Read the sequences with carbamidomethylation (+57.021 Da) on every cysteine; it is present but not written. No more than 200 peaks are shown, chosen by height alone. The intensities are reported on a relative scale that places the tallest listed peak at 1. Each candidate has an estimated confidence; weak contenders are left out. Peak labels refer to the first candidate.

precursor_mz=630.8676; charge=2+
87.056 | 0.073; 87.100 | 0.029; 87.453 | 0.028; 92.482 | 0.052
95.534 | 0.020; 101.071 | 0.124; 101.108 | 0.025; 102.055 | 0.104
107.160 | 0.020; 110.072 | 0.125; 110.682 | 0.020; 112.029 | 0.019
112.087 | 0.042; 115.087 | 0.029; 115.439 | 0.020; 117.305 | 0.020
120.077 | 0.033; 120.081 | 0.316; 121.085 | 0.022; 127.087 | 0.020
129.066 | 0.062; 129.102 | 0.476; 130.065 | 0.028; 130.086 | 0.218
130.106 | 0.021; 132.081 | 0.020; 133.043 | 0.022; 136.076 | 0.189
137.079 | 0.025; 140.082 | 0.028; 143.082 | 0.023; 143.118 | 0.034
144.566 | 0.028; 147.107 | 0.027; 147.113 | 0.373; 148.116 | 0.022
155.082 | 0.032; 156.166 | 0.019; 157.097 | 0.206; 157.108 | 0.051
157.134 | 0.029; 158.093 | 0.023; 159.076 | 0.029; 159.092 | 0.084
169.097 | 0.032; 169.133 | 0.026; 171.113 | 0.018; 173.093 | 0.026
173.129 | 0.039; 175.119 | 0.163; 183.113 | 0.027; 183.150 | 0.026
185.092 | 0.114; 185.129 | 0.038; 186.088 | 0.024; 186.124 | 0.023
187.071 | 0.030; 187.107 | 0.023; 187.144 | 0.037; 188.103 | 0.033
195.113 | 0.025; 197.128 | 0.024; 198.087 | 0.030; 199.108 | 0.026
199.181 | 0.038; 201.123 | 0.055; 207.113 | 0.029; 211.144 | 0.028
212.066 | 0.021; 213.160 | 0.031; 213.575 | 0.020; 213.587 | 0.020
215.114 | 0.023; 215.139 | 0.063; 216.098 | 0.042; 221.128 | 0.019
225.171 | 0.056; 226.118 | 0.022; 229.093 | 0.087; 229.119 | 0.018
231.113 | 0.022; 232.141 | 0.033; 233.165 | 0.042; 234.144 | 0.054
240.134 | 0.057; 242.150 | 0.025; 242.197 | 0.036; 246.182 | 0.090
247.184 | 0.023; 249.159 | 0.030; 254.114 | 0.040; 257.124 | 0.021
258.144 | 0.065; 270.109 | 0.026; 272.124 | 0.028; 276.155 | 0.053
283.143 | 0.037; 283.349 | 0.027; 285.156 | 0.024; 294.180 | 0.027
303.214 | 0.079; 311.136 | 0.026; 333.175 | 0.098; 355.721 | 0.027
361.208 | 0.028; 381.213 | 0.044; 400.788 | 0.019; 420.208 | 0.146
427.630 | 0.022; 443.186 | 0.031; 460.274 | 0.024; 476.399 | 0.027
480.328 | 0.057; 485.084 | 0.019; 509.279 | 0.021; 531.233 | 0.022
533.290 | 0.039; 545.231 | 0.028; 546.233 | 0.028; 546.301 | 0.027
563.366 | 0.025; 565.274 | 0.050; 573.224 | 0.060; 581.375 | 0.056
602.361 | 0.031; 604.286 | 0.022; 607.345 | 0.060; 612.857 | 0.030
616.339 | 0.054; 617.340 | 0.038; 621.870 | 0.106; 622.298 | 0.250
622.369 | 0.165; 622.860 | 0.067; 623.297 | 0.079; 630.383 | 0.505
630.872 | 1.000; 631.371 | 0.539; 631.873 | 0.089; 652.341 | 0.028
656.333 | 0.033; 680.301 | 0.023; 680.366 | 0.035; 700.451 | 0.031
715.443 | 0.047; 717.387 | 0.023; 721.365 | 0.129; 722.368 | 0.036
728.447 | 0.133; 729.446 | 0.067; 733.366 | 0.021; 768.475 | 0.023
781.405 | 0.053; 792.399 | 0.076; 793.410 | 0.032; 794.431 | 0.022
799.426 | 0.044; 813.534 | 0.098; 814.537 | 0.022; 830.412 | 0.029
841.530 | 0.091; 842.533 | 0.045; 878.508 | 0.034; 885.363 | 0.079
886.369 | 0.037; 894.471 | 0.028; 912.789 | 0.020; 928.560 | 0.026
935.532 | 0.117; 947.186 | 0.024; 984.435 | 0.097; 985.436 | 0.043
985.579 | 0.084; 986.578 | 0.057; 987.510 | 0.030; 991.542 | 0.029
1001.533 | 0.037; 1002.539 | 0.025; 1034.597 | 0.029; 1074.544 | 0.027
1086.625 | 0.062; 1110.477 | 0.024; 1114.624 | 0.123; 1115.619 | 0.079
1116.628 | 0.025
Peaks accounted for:
147.11: y1 +K
276.16: y2 +E
333.18: y3 +G
420.21: y4 +S
533.29: y5 +L
680.37: y6 +F
781.41: y7 +T
991.54: y9 +PL
480.33: b4
581.38: b5 +T
728.45: b6 +F
841.53: b7 +L
928.56: b8 +S
985.58: b9 +G
1114.62: b10 +E
129.10: y1-H2O
130.09: y1-NH3
258.14: y2-H2O
1086.63: y10-H2O
563.37: b5-H2O
355.72: b6-H2O²⁺
242.20: a2
700.45: a6
813.53: a7
621.87: parent-H2O²⁺
630.87: parent²⁺
101.11: Imm-K
102.06: Imm-E
112.09: Imm-R-NH3
120.08: Imm-F
121.09: Imm-F isotope
130.11: y1-H2O isotope
148.12: y1 isotope
631.37: parent²⁺ isotope
631.87: parent²⁺ 2nd isotope
729.45: b6 isotope
814.54: a7 isotope
842.53: b7 isotope
986.58: b9 isotope
1115.62: b10 isotope
1116.63: b10 2nd isotope
Peptide: RLPLTFLSGEK (99%)
Molecular formula: C58H97N15O16 | Precursor error: -2.5 ppm | Explained intensity: 43% | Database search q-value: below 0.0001 | From protein: N(alpha)-acetyltransferase 15, NatA auxiliary subunit (naa15b, A0A8C4GJX3) | Position in protein: 307-317 | Stretches of unproven order: R1-L2, P3-L4
Likely also present: VKDGPNGQEATWFVDVK (3+, m/z 630.65): y2 246.18, y3 361.21, y4 460.27, y5 607.35, y7 894.47

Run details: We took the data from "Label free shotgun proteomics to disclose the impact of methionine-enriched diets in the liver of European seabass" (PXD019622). Derived from Dicentrarchus labrax. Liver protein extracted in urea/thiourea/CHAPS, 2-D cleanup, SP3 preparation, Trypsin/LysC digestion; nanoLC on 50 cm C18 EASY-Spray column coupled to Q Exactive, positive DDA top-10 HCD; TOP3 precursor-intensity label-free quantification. Sample conditions: material: liver; time: 85 days of feeding. Peptides were produced with trypsin as the protease. Which instrument? Q Exactive.